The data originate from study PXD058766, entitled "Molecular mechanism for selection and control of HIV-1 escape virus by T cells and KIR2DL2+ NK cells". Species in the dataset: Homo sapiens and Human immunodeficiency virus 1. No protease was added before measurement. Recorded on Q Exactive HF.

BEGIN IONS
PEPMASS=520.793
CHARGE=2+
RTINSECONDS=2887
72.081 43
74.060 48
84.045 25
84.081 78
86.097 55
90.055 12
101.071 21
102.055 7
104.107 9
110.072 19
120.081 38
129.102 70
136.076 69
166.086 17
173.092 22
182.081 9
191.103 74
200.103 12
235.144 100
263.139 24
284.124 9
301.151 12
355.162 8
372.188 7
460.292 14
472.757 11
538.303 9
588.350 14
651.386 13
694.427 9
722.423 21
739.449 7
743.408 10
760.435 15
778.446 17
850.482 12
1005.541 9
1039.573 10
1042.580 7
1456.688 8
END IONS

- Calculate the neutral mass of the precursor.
  The calculation (m/z − 1.00728) × 2 returns 1039.571 Da.

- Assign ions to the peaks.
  {"235.144": "a2", "84.081": "imm K-NH3", "191.103": "y2", "136.076": "imm Y", "86.097": "imm L/I", "74.060": "imm T", "72.081": "imm V", "120.081": "imm F", "84.045": "imm Q-NH3", "263.139": "b2", "173.092": "y2-H2O", "722.423": "b6", "101.071": "imm Q", "778.446": "y7", "760.435": "y7-H2O", "460.292": "int(KFLA)", "651.386": "b5", "90.055": "y1", "850.482": "b7", "200.103": "int(AQ)", "301.151": "y3-H2O", "694.427": "a6", "538.303": "b4", "372.188": "y4-H2O"}

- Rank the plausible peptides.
  YVKFLAQTA (99%)